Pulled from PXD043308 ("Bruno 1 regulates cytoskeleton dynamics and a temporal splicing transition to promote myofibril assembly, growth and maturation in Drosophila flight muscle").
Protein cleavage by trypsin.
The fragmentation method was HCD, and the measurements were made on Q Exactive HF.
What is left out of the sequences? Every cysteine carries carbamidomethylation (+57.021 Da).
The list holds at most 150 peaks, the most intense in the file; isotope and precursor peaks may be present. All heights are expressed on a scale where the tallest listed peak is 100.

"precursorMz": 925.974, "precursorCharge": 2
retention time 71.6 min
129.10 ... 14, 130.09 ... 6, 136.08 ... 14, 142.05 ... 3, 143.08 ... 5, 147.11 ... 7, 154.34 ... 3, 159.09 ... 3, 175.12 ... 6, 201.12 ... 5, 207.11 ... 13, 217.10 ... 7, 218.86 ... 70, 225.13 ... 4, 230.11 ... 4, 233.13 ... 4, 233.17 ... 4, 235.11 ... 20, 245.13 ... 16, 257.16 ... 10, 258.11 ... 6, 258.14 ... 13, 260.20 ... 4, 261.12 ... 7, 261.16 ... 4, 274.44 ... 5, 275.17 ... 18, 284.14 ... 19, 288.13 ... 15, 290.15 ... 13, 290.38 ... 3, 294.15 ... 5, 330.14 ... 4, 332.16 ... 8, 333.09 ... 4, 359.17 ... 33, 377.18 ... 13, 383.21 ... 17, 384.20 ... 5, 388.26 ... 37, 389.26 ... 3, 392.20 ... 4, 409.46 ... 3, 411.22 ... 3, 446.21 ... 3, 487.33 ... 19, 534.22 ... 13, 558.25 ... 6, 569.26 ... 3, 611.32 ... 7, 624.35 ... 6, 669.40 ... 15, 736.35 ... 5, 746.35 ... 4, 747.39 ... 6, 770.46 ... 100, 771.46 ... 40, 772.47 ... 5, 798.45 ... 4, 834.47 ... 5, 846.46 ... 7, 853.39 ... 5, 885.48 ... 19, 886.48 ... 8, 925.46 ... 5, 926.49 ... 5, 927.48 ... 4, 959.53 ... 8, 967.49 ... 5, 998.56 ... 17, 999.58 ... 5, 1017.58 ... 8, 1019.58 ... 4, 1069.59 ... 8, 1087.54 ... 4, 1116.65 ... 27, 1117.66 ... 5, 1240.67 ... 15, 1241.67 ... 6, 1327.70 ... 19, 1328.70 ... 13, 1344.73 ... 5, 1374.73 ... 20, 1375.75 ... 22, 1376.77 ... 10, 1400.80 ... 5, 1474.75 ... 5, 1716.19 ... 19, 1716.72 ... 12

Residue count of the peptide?
Length: 17 residues.

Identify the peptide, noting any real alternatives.
- AAFSFSGNALDPWVIQK (very strong)

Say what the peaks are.
| m/z | ion |
|---|---|
| 770.46 | y(6) |
| 771.46 | y(6) isotope |
| 388.26 | y(3) |
| 359.17 | b(4)-H2O |
| 487.33 | y(4) |
| 885.48 | y(7) |
| 1327.70 | y(12) |
| 275.17 | y(2) |
| 383.21 | int PWV |
| 998.56 | y(8) |
| 1240.67 | y(11) |
| 129.10 | y(1)-H2O |
| 258.14 | y(2)-NH3 |
| 377.18 | b(4) |
| 1328.70 | y(12) isotope |
| 290.15 | b(3) |
| 257.16 | y(2)-H2O |
| 886.48 | y(7) isotope |
| 1069.59 | y(9) |
| 147.11 | y(1) |
| 624.35 | int PWVIQ |
| 1241.67 | y(11) isotope |
| 130.09 | y(1)-NH3 |
| 772.47 | y(6) 2nd isotope |
| 143.08 | b(2) |
| 853.39 | b(9) |
| 1474.75 | y(13) |
| 330.14 | int SGNA |
| 389.26 | y(3) isotope |
| 159.09 | imm W |

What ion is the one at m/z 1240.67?
What appears at m/z 1240.67 is y(11), namely the last 11 residues (GNALDPWVIQK), charge 1+.